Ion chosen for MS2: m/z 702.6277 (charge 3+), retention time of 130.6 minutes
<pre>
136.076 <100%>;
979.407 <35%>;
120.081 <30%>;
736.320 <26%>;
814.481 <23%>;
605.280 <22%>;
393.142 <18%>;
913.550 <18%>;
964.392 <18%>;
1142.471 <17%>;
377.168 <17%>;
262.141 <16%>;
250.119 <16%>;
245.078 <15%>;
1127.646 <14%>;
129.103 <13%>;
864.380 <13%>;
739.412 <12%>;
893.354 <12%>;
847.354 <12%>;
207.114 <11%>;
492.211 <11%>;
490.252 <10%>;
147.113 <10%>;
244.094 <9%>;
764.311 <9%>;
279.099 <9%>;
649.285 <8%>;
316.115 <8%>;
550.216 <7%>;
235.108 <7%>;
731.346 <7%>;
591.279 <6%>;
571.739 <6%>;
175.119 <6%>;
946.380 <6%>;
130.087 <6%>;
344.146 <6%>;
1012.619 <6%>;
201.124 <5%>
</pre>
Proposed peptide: FSADEVDEAYDQMDIDDK
Certainty: 99%
Other contenders: none
Calculated mass: 2104.8419 Da
Precursor mass error: +9.2 ppm
Share of listed intensity explained: 76%
Bonds covered: 14 of 17
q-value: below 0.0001
From protein: Myosin regulatory light chain 2 (Q1HPS0)
Location: 159-176
Taxon: Bombyx mori
Observed mass: 2104.861 Da
Residues whose order the peaks leave open: F1-S2, A3-E5
Ions assigned: 120.081: immonium F, 129.103: y_1-H2O, 130.087: y_1-NH3, 136.076: immonium Y, 147.113: y_1, 207.114: a_2, 235.108: b_2, 244.094: int DQ, 245.078: int DE, 262.141: y_2, 279.099: int YD, 316.115: int ADE, 344.146: int DEV, 377.168: y_3, 490.252: y_4, 550.216: b_5, 571.739: y_9(2+), 605.280: y_5, 649.285: b_6, 736.320: y_6, 764.311: b_7, 847.354: y_7-NH3, 864.380: y_7, 893.354: b_8, 946.380: b_9-H2O, 964.392: b_9, 979.407: y_8, 1142.471: y_9

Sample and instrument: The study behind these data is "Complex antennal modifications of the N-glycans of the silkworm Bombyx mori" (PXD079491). The sample originates from Bombyx mori. enzyme=trypsin. MS2 spectra: HCD, acquired on Q Exactive HF.